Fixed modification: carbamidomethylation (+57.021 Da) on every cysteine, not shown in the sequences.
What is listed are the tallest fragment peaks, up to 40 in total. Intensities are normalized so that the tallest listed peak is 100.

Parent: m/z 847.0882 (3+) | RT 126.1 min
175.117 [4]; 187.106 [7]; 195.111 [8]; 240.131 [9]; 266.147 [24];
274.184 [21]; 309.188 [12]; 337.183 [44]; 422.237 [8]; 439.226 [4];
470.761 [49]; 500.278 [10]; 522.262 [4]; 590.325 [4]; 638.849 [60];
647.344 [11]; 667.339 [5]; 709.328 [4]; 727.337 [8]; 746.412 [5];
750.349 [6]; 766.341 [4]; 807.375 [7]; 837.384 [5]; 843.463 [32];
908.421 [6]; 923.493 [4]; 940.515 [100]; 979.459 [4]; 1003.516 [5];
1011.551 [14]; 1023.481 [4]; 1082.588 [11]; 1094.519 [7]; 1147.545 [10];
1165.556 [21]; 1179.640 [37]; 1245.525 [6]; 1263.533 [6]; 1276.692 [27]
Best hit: SVATGPMT(ph)PQAAAPPAAPPVFPEVR
Certainty: 55%
Other candidates: S(ph)VATGPMTPQAAAPPAAPPVFPEVR, probability 20%; SVAT(ph)GPMTPQAAAPPAAPPVFPEVR, probability 20%
Localization is not certain.
Protein: G protein-regulated inducer of neurite outgrowth 1 (Gprin1, A0A8I6AJM0)
Residues: 772-796
Organism: Rattus norvegicus
Precursor neutral mass: 2538.243 Da
Identified fragments (best match): y1 (175.12), b2 (187.11), internal PP (195.11), b3-H2O (240.13), internal APP (266.15), y2 (274.18), internal AAPP (337.18), y7++ (422.24), internal PQAAA (439.23), y8++ (470.76), y4 (500.28), y11++ (590.33), y12++ (638.85), y5 (647.34), internal PPVFPE (667.34), b8-H3PO4 (727.34), y6 (746.41), y7 (843.46), y8-NH3 (923.49), y8 (940.52), y9 (1011.55), b11-H3PO4 (1023.48), y10 (1082.59), b12-H3PO4 (1094.52), b13-H3PO4 (1165.56), y11 (1179.64), b13-H2O (1245.53), b13 (1263.53), y12 (1276.69)

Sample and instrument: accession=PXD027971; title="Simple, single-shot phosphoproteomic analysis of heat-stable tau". Species in the dataset: Macaca mulatta and Rattus norvegicus. The proteins were cleaved with trypsin. For these measurements the instrument was Q Exactive.